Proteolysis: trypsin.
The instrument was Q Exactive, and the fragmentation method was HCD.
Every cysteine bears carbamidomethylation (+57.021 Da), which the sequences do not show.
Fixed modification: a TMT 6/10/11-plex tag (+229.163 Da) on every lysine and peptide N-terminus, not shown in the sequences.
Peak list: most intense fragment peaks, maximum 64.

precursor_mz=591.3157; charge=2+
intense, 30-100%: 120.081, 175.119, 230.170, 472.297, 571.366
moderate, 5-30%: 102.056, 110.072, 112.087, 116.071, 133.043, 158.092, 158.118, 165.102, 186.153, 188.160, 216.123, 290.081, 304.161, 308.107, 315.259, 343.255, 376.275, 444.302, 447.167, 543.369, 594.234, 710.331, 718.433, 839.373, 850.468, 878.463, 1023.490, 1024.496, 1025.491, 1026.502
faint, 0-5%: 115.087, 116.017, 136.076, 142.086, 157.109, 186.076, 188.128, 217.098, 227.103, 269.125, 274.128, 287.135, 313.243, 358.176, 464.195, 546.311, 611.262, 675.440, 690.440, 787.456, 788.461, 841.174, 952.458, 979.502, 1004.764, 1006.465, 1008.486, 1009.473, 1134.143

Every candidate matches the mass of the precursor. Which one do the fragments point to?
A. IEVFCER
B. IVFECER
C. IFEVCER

A, namely IEVFCER. Series b and y, matched ions: 11 for A, 7 for B and 7 for C.

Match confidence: firm
Identified fragments: [(102.056, "imm(E)"), (112.087, "imm(R-NH3)"), (120.081, "imm(F)"), (133.043, "imm(C(cam))"), (157.109, "y1-H2O"), (158.092, "y1-NH3"), (175.119, "y1"), (230.170, "intact tag"), (287.135, "y2-NH3"), (290.081, "internal CE"), (304.161, "y2"), (308.107, "internal FC"), (315.259, "a1"), (343.255, "b1"), (444.302, "a2"), (447.167, "y3-NH3"), (464.195, "y3"), (472.297, "b2"), (543.369, "a3"), (571.366, "b3"), (594.234, "y4-NH3"), (611.262, "y4"), (690.440, "a4"), (710.331, "y5"), (718.433, "b4"), (839.373, "y6"), (850.468, "a5"), (878.463, "b5")]